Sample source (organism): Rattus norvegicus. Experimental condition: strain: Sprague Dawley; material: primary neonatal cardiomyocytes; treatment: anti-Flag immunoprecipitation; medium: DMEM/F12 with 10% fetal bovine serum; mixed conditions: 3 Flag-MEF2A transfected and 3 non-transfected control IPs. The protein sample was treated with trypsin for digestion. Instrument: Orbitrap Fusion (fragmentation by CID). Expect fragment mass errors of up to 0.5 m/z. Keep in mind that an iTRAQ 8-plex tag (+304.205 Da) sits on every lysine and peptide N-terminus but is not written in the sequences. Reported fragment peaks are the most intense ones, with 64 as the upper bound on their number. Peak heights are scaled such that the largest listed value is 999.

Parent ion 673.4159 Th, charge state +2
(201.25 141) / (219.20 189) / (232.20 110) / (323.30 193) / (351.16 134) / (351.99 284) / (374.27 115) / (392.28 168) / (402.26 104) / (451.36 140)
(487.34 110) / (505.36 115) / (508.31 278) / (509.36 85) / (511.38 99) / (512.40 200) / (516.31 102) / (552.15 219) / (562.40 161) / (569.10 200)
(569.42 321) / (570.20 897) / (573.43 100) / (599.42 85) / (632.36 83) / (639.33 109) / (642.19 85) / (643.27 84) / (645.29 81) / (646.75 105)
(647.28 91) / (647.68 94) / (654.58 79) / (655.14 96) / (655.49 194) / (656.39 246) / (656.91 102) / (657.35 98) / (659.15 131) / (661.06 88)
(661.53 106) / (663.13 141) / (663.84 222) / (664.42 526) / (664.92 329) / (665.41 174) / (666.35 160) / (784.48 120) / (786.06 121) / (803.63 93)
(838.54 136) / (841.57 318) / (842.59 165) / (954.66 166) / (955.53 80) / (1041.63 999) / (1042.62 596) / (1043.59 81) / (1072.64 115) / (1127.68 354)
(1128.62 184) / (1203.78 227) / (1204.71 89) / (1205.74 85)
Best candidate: SLGLYGK
Confidence: 0.90
Modified residues: only the fixed ones; Molecular formula: C48[13C]14H104N14[15N]2O16; Calculated mass: 1344.8227 Da; Precursor mass error: -4.0 ppm; Backbone bonds with an ion: 5 of 6; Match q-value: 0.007
Ions assigned: 392.28 b1, 451.36 y1, 487.34 b2-H2O, 505.36 b2, 508.31 y2, 509.36 y2 isotope, 562.40 b3, 654.58 y3-NH3, 664.42 prec-H2O++, 784.48 y4, 838.54 b5, 841.57 y5, 842.59 y5 isotope, 954.66 y6, 955.53 y6 isotope